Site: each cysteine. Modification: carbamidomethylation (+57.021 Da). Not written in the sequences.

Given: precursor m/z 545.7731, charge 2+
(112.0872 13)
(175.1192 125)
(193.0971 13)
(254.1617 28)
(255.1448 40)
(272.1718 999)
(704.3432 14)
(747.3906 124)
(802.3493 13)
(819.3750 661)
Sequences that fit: {"GYGAAAGRDPR": "90%"}
Modified residues: none
Chemical formula: C45H71N17O15
Precursor error: +0.1 ppm
Explained intensity: 94%
Protein match: Maltokinase (FRAAL5901, Q0RDE3)
Protein positions: 399-409
Taxon: Frankia alni
Neutral mass: 1089.532 Da
Marked peaks:
175.1192  y1
272.1718  y2
704.3432  b8
819.3750  b9
254.1617  y2-H2O
255.1448  y2-NH3
802.3493  b9-NH3
193.0971  a2
112.0872  Imm-R-NH3

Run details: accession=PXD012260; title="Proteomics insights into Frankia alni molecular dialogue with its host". The sample was taken from Frankia alni ACN14a. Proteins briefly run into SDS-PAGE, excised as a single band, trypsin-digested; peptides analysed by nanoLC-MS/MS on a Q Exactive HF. Sample conditions: strain: ACN14a. The proteins underwent trypsin digestion.